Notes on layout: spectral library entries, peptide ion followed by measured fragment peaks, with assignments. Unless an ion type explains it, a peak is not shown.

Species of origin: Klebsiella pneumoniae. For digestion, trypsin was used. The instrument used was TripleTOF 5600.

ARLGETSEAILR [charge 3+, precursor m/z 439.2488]
102.056 (int. 48) [imm. E] 158.093 (int. 9) [y1-NH3] 171.076 (int. 8) [internal TS-H2O] 175.119 (int. 69) [y1] 189.087 (int. 8) [internal TS] 199.072 (int. 7) [internal SE-H2O]
211.119 (int. 21) [b2-NH3] 217.082 (int. 7) [internal SE] 228.146 (int. 12) [b2] 271.177 (int. 20) [y2-NH3] 288.119 (int. 7) [internal GET] 288.204 (int. 56) [y2]
398.250 (int. 11) [b4] 401.287 (int. 45) [y3] 472.325 (int. 100) [y4] 499.298 (int. 25) [a5] 527.295 (int. 53) [b5] 583.359 (int. 8) [y5-H2O]
601.370 (int. 41) [y5] 610.329 (int. 24) [b6-H2O] 688.393 (int. 9) [y6] 697.359 (int. 13) [b7-H2O]
Assignment confidence: confident